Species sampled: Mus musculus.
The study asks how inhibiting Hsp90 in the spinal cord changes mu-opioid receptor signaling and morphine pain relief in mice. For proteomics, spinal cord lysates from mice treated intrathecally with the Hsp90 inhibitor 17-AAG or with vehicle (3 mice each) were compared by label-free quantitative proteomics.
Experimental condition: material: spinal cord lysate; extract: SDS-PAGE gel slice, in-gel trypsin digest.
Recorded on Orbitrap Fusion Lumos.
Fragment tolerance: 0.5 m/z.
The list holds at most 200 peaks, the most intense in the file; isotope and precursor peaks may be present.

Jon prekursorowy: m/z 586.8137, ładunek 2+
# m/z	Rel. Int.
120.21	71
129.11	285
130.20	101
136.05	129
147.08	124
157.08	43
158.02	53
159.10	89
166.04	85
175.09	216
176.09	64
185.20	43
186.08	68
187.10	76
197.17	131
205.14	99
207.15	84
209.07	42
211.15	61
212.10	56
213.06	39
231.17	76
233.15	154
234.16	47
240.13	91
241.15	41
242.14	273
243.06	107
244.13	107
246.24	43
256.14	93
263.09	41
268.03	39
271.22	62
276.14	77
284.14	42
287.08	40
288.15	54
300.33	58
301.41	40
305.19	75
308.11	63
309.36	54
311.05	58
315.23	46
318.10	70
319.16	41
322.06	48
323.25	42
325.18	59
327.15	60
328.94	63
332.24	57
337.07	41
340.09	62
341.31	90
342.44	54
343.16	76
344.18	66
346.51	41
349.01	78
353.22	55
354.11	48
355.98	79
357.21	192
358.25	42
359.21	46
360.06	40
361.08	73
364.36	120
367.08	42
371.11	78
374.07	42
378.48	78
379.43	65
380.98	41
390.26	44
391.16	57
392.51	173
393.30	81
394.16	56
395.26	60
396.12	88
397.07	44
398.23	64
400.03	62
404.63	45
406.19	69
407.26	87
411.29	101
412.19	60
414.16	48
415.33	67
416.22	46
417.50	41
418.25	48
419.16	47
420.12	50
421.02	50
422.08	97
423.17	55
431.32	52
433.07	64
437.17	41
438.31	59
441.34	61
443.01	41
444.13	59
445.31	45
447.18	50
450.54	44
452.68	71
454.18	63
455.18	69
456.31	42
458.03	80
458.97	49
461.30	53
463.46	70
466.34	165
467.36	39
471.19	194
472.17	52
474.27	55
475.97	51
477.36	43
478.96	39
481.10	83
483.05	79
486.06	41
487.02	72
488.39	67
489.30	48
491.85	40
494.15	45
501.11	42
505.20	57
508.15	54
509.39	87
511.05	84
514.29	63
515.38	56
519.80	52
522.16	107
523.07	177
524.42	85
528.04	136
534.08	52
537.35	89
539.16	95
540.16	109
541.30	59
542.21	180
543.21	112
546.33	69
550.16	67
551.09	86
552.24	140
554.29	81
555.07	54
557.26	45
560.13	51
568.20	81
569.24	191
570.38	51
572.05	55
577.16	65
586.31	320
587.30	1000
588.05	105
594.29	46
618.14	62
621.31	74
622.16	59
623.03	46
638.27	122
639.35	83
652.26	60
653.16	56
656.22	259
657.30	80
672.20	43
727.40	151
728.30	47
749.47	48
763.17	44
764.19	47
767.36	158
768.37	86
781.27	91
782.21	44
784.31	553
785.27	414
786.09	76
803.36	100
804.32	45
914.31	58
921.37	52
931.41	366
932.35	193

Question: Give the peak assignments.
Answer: 147.08: y1; 656.22: y5; 784.31: y6; 392.51: y6++; 931.41: y7; 523.07: y8++; 242.14: b2; 129.11: y1-H2O; 921.37: b7-H2O; 657.30: y5 M+1; 932.35: y7 M+1

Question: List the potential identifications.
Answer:
1. KLFQKM[Oxidation]M[Oxidation]SK (confidence 0.98)

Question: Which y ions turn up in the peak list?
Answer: y1, y5, y6, y7 and y8.

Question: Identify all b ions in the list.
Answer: b2.

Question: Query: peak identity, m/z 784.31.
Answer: You are looking at y6 at m/z 784.31, which corresponds to the last 6 residues (QKMMSK), charge 1+.